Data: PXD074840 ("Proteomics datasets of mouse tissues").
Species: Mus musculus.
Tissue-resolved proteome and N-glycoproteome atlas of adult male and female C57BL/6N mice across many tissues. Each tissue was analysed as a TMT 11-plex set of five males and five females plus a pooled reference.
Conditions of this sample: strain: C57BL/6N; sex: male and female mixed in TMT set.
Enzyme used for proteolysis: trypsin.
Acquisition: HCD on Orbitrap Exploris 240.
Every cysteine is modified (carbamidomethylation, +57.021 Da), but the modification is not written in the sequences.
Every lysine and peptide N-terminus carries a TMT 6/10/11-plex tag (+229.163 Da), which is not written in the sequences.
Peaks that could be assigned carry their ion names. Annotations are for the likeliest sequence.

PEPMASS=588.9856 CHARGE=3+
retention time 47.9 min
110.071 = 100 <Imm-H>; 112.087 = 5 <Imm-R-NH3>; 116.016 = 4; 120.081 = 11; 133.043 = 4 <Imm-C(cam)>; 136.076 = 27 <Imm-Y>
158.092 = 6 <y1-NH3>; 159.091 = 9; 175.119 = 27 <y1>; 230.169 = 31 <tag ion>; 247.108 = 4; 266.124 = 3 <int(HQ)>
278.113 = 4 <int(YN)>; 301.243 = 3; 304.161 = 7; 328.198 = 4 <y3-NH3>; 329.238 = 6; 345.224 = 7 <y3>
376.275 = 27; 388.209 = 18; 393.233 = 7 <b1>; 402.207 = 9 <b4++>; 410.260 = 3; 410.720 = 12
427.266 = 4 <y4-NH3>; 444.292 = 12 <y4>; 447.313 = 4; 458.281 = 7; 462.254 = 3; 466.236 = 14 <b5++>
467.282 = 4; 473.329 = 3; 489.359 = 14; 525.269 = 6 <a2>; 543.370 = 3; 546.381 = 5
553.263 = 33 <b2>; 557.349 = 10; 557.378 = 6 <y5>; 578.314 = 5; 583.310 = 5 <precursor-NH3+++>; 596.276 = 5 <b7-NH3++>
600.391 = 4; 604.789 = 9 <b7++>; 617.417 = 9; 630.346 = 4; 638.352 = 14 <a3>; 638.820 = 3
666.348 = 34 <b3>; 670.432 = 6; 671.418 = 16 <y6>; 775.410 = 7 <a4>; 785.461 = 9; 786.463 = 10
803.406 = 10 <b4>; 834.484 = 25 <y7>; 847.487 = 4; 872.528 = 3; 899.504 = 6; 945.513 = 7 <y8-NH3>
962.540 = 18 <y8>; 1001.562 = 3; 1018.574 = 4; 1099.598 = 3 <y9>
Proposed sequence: YCLHQYNIVGLR
Match confidence: 0.99
Modifications: only the fixed ones
Explained intensity: 67%
Cleavages seen: 10 of 11
From protein: Methylcrotonoyl-CoA carboxylase subunit alpha, mitochondrial (Mccc1, Q99MR8)
Residues: 449-460
Order not fixed by the main ion series: G10-L11